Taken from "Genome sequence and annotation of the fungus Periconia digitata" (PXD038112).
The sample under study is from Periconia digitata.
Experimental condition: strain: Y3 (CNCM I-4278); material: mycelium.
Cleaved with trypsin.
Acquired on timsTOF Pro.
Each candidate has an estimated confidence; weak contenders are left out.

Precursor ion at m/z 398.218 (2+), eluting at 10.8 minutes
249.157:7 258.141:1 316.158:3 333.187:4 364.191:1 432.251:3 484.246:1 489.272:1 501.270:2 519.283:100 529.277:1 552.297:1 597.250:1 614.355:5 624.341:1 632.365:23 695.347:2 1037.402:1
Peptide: YISVASR (99%)
Mods: none | Formula: C35H58N10O11 | Backbone bonds with an ion: 4 of 6 | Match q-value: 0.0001 | Protein match: Mitochondrial ATP synthase epsilon chain domain-containing protein (PDIGIT_LOCUS4017, A0A9W4U750) | Position in protein: 15-21 | Species: Periconia digitata | Precursor neutral mass: 794.421 Da | Residues the ladder does not order: A5-R7
Matched peaks:
249.157 7 a2
258.141 1 int. SVA
316.158 3 y3-NH3
333.187 4 y3
364.191 1 ?
432.251 3 y4
484.246 1 ?
489.272 1 ?
501.270 2 y5-H2O
519.283 100 y5
529.277 1 ?
552.297 1 ?
597.250 1 ?
614.355 5 y6-H2O
624.341 1 ?
632.365 23 y6
695.347 2 ?
1037.402 1 ?